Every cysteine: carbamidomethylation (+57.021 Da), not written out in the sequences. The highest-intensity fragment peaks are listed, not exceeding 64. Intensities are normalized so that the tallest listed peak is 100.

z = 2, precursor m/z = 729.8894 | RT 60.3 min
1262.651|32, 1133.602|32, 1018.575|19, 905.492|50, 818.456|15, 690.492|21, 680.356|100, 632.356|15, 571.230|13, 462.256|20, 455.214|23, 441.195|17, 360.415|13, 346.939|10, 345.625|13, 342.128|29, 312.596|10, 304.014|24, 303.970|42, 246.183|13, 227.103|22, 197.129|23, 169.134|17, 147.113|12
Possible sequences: {"VPEDLSSVAVSEVK": 0.99}
Modifications: none
Calculated monoisotopic mass: 1457.7613 Da
Precursor mass error: +2.0 ppm
Intensity explained: 75%
Bonds covered: 10 of 13
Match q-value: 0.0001
Protein: Uncharacterized protein prr36b (prr36b, A0AC58J0A9)
Residues: 442-455
Species: Danio rerio
Peak annotations:
1262.651|32 y12, 1133.602|32 y11, 1018.575|19 y10, 905.492|50 y9, 818.456|15 y8, 690.492|21 unassigned, 680.356|100 y13(2+), 632.356|15 y6, 571.230|13 unassigned, 462.256|20 y4, 455.214|23 internal PEDL, 441.195|17 b4, 360.415|13 unassigned, 346.939|10 unassigned, 345.625|13 unassigned, 342.128|29 internal PED, 312.596|10 unassigned, 304.014|24 unassigned, 303.970|42 unassigned, 246.183|13 y2, 227.103|22 internal PE, 197.129|23 b2, 169.134|17 a2, 147.113|12 y1

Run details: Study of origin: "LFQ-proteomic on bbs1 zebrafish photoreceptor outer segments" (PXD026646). The sample material stems from Danio rerio. Conditions of this sample: material: photoreceptor outer segments (retina); genotype: bbs1 knockout; time: adult, 5 months; extract: sucrose gradient enriched outer segments. Enzymatic digestion was performed using trypsin. The mass spectrometer used was Q Exactive HF, with HCD as the fragmentation method.